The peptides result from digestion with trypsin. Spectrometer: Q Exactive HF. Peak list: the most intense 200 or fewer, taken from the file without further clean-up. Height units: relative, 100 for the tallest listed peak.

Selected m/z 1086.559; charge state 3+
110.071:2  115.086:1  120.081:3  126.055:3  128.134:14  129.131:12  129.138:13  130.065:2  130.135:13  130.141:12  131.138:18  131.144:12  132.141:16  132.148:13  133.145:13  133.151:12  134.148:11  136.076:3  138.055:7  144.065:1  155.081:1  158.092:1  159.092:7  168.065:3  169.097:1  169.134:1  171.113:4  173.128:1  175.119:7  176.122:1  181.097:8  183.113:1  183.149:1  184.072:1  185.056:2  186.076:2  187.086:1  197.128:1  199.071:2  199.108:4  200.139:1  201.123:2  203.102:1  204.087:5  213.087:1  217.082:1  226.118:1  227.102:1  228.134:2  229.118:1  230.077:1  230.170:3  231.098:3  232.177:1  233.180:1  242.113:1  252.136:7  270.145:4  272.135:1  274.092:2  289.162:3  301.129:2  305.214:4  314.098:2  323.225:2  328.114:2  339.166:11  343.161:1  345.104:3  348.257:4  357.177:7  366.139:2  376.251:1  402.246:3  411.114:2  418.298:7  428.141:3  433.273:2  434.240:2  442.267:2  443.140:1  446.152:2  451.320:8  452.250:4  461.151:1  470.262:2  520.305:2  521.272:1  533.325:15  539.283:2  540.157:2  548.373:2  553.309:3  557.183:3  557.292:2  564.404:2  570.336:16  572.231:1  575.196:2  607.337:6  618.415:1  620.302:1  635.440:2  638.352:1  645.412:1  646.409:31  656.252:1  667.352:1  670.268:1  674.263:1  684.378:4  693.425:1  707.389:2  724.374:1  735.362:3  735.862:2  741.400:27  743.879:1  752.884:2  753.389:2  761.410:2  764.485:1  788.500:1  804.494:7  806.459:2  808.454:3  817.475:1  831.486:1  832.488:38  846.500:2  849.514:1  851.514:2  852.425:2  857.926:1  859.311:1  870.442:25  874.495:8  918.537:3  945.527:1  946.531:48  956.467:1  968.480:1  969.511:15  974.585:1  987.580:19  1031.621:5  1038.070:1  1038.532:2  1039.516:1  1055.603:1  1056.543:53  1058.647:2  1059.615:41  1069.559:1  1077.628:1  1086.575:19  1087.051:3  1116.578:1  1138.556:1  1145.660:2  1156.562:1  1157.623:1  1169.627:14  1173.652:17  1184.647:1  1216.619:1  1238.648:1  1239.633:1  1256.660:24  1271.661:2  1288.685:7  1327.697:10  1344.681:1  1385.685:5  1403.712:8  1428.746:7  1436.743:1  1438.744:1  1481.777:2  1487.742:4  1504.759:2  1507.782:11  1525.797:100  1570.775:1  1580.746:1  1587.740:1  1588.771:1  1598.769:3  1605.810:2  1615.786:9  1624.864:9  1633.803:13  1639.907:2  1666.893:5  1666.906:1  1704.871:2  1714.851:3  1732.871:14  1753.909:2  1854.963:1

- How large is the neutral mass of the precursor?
  3256.655 Da, calculated as (m/z − 1.00728) × 3.

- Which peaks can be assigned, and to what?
  175.119 = y1; 289.162 = y2; 402.246 = y3; 570.336 = y5; 684.378 = y6; 741.400 = y7; 870.442 = y8; 969.511 = y9; 1056.543 = y10; 1169.627 = y11; 1256.660 = y12; 1327.697 = y13; 1428.746 = y14; 1525.797 = y15; 1624.864 = y16; 1753.909 = y17; 1854.963 = y18; 1156.562 = y22^2; 418.298 = b1; 533.325 = b2; 646.409 = b3; 832.488 = b4; 946.531 = b5; 1059.615 = b6; 1173.652 = b7; 1288.685 = b8; 1403.712 = b9; 1504.759 = b10; 1633.803 = b11; 1732.871 = b12; 158.092 = y1-17; 272.135 = y2-17; 553.309 = y5-17; 667.352 = y6-17; 724.374 = y7-17; 852.425 = y8-18; 1038.532 = y10-18; 1039.516 = y10-17; 1238.648 = y12-18; 1239.633 = y12-17; 1507.782 = y15-18; 1271.661 = b8-17; 1487.742 = b10-17; 1615.786 = b11-18; 1714.851 = b12-18; 618.415 = a3; 804.494 = a4; 918.537 = a5; 1031.621 = a6; 1145.660 = a7; 1605.810 = a11; 1704.871 = a12; 169.097 = internal-PA; 169.134 = internal-VP-28; 171.113 = internal-PT-28; 173.128 = internal-SI-28; 181.097 = internal-PT-18; 183.113 = internal-SI-18; 197.128 = internal-VP; 199.071 = internal-DT-18; 199.108 = internal-PT; 200.139 = internal-NL-28; 201.123 = internal-SI; 203.102 = internal-TE-28; 213.087 = internal-TE-18; 217.082 = internal-DT; 228.134 = internal-NL; 229.118 = internal-DL; 230.077 = internal-NN(deam); 231.098 = internal-TE; 252.136 = internal-PTA-18; 270.145 = internal-PTA; 301.129 = internal-WN; 343.161 = internal-LNN(deam); 345.104 = internal-NN(deam)D; 357.177 = internal-PTAS; 446.152 = internal-NN(deam)DT; 461.151 = internal-N(deam)DTE; 470.262 = internal-PTASI; 557.292 = internal-PTASIS; 159.092 = immonium W; 305.214 = whole tag; 128.134 = tag reporter; 129.131 = tag reporter; 129.138 = tag reporter; 130.135 = tag reporter; 130.141 = tag reporter; 131.138 = tag reporter; 131.144 = tag reporter; 132.141 = tag reporter; 132.148 = tag reporter; 133.145 = tag reporter; 133.151 = tag reporter; 134.148 = tag reporter; 176.122 = y1 M+1

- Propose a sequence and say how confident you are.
  (tmtpro)-LDLWNLNN(deam)DTEVPTASISVEGNPALNR (98%)

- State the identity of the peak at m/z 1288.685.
  The ion b8 accounts for m/z 1288.685: the first 8 residues (LDLWNLNN), charge 1+.